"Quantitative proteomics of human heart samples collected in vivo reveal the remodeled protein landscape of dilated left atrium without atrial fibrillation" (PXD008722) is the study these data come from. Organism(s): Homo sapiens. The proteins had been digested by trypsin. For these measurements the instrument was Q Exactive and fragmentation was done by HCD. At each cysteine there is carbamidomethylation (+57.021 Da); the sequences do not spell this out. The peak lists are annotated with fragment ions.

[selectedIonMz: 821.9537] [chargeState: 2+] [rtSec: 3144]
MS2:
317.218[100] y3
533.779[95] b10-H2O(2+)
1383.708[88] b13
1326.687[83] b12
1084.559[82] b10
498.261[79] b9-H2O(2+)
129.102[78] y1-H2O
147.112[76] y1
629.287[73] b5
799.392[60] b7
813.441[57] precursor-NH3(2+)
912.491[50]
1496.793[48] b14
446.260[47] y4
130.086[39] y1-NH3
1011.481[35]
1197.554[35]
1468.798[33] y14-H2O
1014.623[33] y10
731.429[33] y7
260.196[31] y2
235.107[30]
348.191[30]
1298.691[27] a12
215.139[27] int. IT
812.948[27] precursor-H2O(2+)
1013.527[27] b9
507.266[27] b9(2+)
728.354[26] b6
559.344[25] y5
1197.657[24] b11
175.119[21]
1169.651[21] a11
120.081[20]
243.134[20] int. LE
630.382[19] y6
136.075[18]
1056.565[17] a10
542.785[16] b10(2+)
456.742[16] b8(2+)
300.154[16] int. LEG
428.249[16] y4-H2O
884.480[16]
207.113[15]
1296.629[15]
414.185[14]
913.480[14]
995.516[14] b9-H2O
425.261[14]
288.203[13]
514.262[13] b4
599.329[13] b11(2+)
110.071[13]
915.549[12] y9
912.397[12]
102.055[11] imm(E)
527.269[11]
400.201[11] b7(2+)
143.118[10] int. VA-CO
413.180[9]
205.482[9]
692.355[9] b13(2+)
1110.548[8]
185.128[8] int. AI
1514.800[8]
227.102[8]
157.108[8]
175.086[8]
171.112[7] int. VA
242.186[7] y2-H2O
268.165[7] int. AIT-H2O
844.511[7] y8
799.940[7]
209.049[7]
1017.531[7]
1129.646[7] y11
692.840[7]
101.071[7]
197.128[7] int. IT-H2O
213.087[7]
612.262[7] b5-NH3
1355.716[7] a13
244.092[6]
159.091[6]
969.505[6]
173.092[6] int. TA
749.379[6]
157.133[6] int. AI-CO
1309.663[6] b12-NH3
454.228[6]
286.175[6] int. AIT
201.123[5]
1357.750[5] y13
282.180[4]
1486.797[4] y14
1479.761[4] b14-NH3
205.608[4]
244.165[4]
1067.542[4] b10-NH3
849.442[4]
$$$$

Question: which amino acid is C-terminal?
K = lysine.

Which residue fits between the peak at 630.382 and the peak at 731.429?
The gap equals 101.047 and corresponds to threonine (T), which has a residue mass of 101.048.

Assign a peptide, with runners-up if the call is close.
REVEN[Deamidated]VAITALEGLK
Certainty: 0.99